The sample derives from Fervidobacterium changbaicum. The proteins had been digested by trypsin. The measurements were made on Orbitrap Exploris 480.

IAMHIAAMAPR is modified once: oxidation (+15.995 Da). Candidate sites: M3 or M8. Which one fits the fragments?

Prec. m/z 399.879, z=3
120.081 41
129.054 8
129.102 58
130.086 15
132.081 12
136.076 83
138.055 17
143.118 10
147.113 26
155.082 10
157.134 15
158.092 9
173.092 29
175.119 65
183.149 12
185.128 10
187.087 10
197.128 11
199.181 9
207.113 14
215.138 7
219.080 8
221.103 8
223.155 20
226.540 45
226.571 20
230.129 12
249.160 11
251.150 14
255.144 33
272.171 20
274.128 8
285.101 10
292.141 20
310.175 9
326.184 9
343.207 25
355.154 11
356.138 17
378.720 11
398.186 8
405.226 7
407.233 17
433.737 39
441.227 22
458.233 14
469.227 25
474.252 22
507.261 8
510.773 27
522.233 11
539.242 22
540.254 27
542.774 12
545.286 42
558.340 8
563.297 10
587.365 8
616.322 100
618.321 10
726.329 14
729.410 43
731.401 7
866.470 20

The modification is on M3: IAM(+15.99)HIAAMAPR. The evidence from y(5) at 545.286, y(6) at 616.322 and y(7) at 729.410 fits M3 and not M8.

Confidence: 0.99
Identified fragments:
* 616.322 = y(6)
* 175.119 = y(1)
* 729.410 = y(7)
* 545.286 = y(5)
* 433.737 = y(8) 2+
* 255.144 = y(2)-NH3
* 510.773 = y(10)-CH4SO 2+
* 343.207 = y(3)
* 469.227 = b(4)
* 441.227 = a(4)
* 474.252 = y(4)
* 272.171 = y(2)
* 866.470 = y(8)
* 356.138 = int(AM(+15.99)H)
* 157.134 = a(2)
* 542.774 = y(10) 2+
* 185.128 = b(2)
* 158.092 = y(1)-NH3
* 326.184 = y(3)-NH3
* 507.261 = y(9) 2+
* 398.186 = int(M(+15.99)HI)
* 405.226 = b(4)-CH4SO